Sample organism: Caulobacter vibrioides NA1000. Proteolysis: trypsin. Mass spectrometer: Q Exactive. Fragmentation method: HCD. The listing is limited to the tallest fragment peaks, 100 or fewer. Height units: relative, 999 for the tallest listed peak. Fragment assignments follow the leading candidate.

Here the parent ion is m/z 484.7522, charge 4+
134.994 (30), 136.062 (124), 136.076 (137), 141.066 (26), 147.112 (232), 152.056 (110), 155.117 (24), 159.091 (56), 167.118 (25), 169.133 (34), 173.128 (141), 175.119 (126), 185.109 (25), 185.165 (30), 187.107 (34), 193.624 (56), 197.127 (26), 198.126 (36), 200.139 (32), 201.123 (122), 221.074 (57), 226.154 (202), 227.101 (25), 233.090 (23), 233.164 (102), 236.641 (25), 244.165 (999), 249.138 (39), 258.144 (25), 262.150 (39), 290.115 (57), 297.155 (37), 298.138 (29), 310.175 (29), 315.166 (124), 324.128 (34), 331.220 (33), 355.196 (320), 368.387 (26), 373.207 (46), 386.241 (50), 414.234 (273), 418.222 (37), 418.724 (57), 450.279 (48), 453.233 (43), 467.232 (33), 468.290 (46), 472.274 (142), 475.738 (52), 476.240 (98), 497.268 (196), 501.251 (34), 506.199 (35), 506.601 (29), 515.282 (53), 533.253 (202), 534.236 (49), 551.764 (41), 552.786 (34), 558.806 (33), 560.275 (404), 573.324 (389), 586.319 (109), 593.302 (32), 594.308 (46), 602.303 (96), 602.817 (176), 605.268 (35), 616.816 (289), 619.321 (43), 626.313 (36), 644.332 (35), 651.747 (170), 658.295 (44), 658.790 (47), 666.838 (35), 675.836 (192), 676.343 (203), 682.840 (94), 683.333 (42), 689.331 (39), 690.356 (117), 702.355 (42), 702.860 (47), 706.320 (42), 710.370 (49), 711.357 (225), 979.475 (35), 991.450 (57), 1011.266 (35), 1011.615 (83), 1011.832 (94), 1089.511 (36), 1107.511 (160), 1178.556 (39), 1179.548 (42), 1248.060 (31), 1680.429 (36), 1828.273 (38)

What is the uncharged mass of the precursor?
The value is 1934.980 Da, the product of (m/z − 1.00728) and 4.

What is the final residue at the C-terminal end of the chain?
K, that is, lysine.

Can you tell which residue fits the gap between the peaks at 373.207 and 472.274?
It works out to 99.067, which fits valine (V) (residue mass 99.068).

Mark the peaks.
147.112 -> y1; 244.165 -> y2; 373.207 -> y3; 187.107 -> y3(2+); 472.274 -> y4; 236.641 -> y4(2+); 573.324 -> y5; 602.303 -> y10(2+); 675.836 -> y11(2+); 711.357 -> y12(2+); 200.139 -> b2; 315.166 -> b3; 414.234 -> b4; 515.282 -> b5; 258.144 -> b5(2+); 586.319 -> b6; 560.275 -> b10(2+); 616.816 -> b11(2+); 226.154 -> y2-H2O; 355.196 -> y3-H2O; 593.302 -> y10-H2O(2+); 666.838 -> y11-H2O(2+); 702.355 -> y12-H2O(2+); 297.155 -> b3-H2O; 298.138 -> b3-NH3; 497.268 -> b5-H2O; 249.138 -> b5-H2O(2+); 551.764 -> b10-NH3(2+); 386.241 -> a4; 173.128 -> internal VT-CO; 201.123 -> internal VT; 227.101 -> internal EP; 676.343 -> y11(2+)+i; 702.860 -> y12-H2O(2+)+i

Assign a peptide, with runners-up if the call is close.
KADVTAFDRDLMTVEPK
Reliability: secure, 99%

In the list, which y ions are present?
y1, y2, y3, y4, y5, y10, y11 and y12.

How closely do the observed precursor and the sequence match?
The expected m/z is 484.7516, making the error +1.3 ppm.

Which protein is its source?
Metal-dependent hydrolase (CCNA_00695, A0A0H3C7L1), residues 508 to 524.

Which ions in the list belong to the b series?
b2, b3, b4, b5, b6, b10 and b11.